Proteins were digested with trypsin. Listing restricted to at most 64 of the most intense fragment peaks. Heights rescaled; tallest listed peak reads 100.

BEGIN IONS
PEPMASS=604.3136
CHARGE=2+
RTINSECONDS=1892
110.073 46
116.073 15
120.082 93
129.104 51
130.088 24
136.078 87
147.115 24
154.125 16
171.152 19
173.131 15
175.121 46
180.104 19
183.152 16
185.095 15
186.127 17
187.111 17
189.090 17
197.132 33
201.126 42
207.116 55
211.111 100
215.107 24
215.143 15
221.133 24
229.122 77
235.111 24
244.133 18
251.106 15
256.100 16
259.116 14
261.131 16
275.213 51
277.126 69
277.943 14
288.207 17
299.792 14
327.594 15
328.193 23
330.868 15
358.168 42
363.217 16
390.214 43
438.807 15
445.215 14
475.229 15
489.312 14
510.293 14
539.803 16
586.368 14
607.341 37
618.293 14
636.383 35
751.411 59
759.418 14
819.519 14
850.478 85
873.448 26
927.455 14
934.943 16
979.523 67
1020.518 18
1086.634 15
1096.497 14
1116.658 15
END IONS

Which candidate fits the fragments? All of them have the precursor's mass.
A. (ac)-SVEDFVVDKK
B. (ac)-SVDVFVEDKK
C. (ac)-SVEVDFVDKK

Selected: C, (ac)-SVEVDFVDKK. The matched b and y ions number 7 for A, 4 for B and 9 for C.

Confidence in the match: secure, 99%
Peak assignments: {"y1": 147.115, "y2": 275.213, "y4": 489.312, "y5": 636.383, "y6": 751.411, "y7": 850.478, "y8": 979.523, "y9^2": 539.803, "b2": 229.122, "b3": 358.168, "y1-18": 129.104, "y1-17": 130.088, "b2-18": 211.111, "a2": 201.126, "VEV internal": 328.193, "Imm-F": 120.082}